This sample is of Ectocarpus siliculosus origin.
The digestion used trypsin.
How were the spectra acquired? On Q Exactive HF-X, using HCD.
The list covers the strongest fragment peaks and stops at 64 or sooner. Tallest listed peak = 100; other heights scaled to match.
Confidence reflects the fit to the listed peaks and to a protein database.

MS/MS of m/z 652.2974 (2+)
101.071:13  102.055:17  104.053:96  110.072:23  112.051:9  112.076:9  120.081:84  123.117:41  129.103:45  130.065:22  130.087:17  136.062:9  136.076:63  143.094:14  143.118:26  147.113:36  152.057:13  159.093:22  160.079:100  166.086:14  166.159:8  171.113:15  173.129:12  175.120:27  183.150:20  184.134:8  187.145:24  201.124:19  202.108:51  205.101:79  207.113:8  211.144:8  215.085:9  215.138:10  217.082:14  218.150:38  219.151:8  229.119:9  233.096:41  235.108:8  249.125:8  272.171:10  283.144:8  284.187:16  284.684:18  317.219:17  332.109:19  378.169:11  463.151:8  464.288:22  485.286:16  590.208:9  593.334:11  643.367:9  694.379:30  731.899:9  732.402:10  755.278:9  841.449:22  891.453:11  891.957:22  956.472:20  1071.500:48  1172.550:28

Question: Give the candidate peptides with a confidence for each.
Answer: MTDDFTEFVAK, 0.99

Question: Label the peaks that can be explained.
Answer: 147.113: y1+, 218.150: y2+, 317.219: y3+, 464.288: y4+, 593.334: y5+, 694.379: y6+, 841.449: y7+, 956.472: y8+, 1071.500: y9+, 1172.550: y10+, 233.096: b2+, 463.151: b4+, 129.103: y1-H2O+, 130.087: y1-NH3+, 201.124: y2-NH3+, 215.085: b2-H2O+, 205.101: a2+, 143.118: internal VA-CO, 171.113: internal VA, 217.082: internal TD, 249.125: internal FT, 332.109: internal TDD, 378.169: internal FTE, 102.055: immonium E, 104.053: immonium M, 120.081: immonium F

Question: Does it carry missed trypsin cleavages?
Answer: No.

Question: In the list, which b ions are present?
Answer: b2 and b4.

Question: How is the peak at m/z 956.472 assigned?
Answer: The peak at m/z 956.472 is assigned to y8+, which represents the last 8 residues (DFTEFVAK), charge 1+.